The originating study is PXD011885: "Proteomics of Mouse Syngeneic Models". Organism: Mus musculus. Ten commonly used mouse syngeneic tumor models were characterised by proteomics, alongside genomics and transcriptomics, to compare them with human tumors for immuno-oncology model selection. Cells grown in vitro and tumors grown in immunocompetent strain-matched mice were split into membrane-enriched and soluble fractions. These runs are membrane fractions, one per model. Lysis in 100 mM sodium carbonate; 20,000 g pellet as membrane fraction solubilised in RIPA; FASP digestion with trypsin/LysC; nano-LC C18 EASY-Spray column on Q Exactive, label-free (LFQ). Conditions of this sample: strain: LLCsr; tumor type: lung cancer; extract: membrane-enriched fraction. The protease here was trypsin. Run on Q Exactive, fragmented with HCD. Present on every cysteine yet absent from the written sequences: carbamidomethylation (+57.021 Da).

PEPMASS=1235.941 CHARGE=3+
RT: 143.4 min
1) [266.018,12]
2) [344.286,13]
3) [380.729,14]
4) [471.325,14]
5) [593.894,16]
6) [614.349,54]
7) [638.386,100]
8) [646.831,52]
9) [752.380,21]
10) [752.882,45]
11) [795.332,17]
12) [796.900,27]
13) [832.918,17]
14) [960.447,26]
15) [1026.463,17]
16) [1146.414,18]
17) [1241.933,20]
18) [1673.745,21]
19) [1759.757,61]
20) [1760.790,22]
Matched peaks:
mz,ion
614.349,y6
960.447,y9 +GCE
1759.757,y16
638.386,b7
Peptide candidates:
1. SPGLLAVPPEEMAASAAAAIVSPEEELDGCEPEAIGK | 60%
Neutral mass: 3704.801 Da